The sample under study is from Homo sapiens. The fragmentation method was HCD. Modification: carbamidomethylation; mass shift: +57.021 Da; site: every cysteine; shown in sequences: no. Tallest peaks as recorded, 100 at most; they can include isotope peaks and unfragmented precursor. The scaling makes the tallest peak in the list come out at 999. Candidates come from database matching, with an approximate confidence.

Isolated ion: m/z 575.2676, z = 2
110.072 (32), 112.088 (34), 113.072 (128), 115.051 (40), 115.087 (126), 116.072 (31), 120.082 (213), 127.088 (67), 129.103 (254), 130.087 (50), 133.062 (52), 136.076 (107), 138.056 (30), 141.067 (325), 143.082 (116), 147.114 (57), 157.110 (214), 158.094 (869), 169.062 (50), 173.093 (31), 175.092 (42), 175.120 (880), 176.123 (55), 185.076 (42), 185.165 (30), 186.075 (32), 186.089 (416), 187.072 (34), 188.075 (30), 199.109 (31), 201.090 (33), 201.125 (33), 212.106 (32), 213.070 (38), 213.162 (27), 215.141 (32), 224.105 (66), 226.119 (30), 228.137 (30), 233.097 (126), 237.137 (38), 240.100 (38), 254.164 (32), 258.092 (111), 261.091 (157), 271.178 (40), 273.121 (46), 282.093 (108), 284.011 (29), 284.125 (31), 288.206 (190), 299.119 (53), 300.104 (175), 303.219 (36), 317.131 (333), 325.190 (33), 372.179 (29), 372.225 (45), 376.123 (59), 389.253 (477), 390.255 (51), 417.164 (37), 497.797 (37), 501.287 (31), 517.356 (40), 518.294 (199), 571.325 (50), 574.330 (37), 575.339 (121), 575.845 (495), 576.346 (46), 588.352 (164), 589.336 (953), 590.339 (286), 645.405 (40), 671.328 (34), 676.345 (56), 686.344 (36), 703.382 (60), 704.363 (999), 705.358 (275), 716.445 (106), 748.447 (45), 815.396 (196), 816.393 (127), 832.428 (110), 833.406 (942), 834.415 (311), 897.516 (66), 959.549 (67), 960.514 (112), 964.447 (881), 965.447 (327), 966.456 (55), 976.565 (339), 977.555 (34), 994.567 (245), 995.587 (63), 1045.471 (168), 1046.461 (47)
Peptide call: NAMEDAQ[+0.9840]TLR
Estimated confidence: almost certain
Modified residues: deamidation on Q7 | Calculated monoisotopic mass: 1148.5132 Da | Error: +6.5 ppm | Intensity explained: 64% | Bond coverage: 8 of 9 | Protein: Annexin A4 (ANXA4, P09525) | Organism: Homo sapiens | Precursor neutral mass: 1148.521 Da
Peak identities: 175.120 y1, 288.206 y2, 389.253 y3, 518.294 y4, 589.336 y5, 704.363 y6, 833.406 y7, 964.447 y8, 186.089 b2, 317.131 b3, 157.110 y1-H2O, 271.178 y2-NH3, 372.225 y3-NH3, 571.325 y5-H2O, 815.396 y7-H2O, 169.062 b2-NH3, 299.119 b3-H2O, 300.104 b3-NH3, 158.094 a2, 173.093 internal AQ[+0.9840]-CO, 187.072 internal DA, 201.090 internal AQ[+0.9840], 215.141 internal TL, 233.097 internal ME-CO, 261.091 internal ME, 376.123 internal MED, 417.164 internal DAQ[+0.9840]T, 112.088 R-NH3 immonium, 176.123 y1 isotope, 390.255 y3 isotope, 590.339 y5 isotope, 816.393 y7-H2O isotope, 834.415 y7 isotope, 965.447 y8 isotope, 966.456 y8 2nd isotope